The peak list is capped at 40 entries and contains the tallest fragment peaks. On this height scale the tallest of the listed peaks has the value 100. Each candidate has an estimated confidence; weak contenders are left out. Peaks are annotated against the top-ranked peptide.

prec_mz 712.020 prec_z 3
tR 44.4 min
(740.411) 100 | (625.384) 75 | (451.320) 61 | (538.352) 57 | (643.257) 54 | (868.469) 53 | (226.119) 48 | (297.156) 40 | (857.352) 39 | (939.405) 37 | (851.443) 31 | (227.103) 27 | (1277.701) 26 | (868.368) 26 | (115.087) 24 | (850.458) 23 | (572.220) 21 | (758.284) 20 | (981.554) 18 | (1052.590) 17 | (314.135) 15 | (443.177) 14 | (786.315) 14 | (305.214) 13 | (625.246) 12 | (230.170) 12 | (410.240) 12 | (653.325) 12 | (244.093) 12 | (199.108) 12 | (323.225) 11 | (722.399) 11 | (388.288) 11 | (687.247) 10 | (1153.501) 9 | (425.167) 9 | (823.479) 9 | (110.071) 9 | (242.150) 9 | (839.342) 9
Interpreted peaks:
mz,ion
451.320,y1
538.352,y2
625.384,y3
740.411,y4
868.469,y5
981.554,y6
1052.590,y7
1277.701,y9
786.315,b7
857.352,b8
1153.501,b11
722.399,y4-H2O
850.458,y5-H2O
851.443,y5-NH3
839.342,b8-H2O
199.108,int(PE-CO)
226.119,int(PQ)
227.103,int(PE)
242.150,int(LQ)
244.093,int(QD)
297.156,int(APQ)
314.135,int(PES)
410.240,int(PQAL)
443.177,int(PESE)
572.220,int(PESEE)
643.257,int(PESEEA)
653.325,int(PQALQD)
305.214,cleaved tag
Putative IDs:
1. VDPESEEAPQALQDSSK[TMTpro]: 99%
Modifications: a TMTpro tag on K17; Calculated monoisotopic mass: 2133.0398 Da; Share of listed intensity explained: 81%; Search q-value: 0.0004; Protein match: Pre-B-cell leukemia transcription factor-interacting protein 1 (Pbxip1, A2VD12); Location: 30-46; Residues the ladder does not order: V1-E7, P9-Q10

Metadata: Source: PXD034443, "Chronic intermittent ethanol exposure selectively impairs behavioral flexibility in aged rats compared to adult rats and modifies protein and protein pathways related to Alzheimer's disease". This one is from Rattus norvegicus. Protein digestion was performed with trypsin. Data were collected on Q Exactive HF.